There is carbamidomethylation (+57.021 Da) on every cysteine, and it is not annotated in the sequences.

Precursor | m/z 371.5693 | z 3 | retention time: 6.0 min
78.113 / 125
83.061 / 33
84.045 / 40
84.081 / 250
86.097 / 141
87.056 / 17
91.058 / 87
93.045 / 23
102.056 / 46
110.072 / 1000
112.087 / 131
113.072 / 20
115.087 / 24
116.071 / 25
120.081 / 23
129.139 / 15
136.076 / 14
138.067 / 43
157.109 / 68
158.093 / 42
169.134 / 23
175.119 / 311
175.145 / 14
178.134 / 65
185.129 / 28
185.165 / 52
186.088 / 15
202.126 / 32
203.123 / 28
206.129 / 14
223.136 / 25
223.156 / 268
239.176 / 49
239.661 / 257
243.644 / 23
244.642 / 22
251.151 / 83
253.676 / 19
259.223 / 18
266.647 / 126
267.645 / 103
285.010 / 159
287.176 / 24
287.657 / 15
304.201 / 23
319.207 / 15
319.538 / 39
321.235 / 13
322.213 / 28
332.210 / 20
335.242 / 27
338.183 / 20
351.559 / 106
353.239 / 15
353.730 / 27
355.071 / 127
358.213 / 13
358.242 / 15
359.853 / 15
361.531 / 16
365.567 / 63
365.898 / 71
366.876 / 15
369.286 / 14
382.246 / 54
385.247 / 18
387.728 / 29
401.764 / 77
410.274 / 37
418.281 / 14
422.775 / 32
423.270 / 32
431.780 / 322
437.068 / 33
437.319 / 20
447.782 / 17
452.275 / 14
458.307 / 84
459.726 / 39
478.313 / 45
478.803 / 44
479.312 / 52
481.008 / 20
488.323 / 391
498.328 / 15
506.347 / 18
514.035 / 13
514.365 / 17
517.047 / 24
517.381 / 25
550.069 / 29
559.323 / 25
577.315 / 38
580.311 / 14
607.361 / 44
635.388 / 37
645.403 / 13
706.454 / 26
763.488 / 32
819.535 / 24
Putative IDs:
  HIVK(me2)EFK(me2)R - fairly confident, 90%
Mods: dimethylation on K4 and dimethylation on K7
Theoretical neutral mass: 1111.6866 Da
Precursor error: -0.5 ppm
Cleavages seen: 6 of 7
Organism: Mus musculus
Marked peaks: 110.072 is immonium H | 488.323 is y7²⁺ | 431.780 is y6²⁺ | 175.119 is y1 | 223.156 is a2 | 239.661 is y3²⁺ | 86.097 is immonium L/I | 112.087 is immonium R-NH3 | 251.151 is b2 | 365.898 is precursor-NH3³⁺ | 157.109 is y1-H2O | 365.567 is precursor-H2O³⁺ | 382.246 is y5²⁺ | 479.312 is y7-H2O²⁺ | 102.056 is immonium E | 478.313 is y3 | 607.361 is y4 | 158.093 is y1-NH3 | 84.045 is immonium E-H2O | 635.388 is b5 | 763.488 is y5 | 422.775 is y6-H2O²⁺ | 423.270 is y6-NH3²⁺ | 120.081 is immonium F | 304.201 is FK(me2) internal | 332.210 is b3-H2O | 253.676 is b4²⁺ | 385.247 is VK(me2)E internal | 506.347 is b4 | 498.328 is IVK(me2)E internal | 369.286 is IVK(me2) internal

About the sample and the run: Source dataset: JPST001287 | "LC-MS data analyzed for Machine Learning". Organism: Mus musculus. Conditions of this sample: strain: C57BL/6; material: liver; health: healthy adult male; extract: tryptic and Lys-C peptides; mix: light and heavy dimethyl-labelled liver digest 1:1. Proteins were subjected to digestion with trypsin. Acquisition was done on Q Exactive.